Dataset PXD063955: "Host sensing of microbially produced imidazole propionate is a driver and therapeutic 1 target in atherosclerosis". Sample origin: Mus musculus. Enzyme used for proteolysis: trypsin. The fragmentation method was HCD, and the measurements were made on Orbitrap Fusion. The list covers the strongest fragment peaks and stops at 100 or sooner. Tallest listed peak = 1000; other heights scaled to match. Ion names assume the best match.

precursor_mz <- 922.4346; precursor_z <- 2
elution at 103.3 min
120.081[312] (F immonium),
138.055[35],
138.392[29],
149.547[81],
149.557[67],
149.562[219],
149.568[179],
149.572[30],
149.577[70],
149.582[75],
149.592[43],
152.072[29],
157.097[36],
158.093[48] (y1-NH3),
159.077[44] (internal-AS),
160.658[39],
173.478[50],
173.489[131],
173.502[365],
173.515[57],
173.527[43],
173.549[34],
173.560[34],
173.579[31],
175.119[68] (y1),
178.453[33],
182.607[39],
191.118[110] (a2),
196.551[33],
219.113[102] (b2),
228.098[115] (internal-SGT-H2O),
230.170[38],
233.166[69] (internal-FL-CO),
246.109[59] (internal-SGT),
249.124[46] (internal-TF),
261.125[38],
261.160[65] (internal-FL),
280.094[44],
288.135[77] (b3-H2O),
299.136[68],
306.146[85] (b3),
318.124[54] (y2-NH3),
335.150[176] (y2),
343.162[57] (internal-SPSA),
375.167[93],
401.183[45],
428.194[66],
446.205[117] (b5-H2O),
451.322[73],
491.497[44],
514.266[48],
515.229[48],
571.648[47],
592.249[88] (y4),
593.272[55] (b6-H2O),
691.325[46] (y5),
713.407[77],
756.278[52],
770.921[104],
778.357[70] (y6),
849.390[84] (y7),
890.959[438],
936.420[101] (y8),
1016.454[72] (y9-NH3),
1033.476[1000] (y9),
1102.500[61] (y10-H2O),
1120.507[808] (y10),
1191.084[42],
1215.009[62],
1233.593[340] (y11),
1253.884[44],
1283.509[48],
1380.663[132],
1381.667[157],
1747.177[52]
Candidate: FASGTFLSPSASVQEC(cam)R [0.99]
Calculated mass: 1842.8570 Da; Mass error: -1.3 ppm; Explained intensity: 54%; Source protein: Nuclear pore complex protein Nup98-Nup96 (Nup98, Q6PFD9); Protein's organism: Mus musculus; Order taken from the database: F1-A2, G4-F6, Q14-E15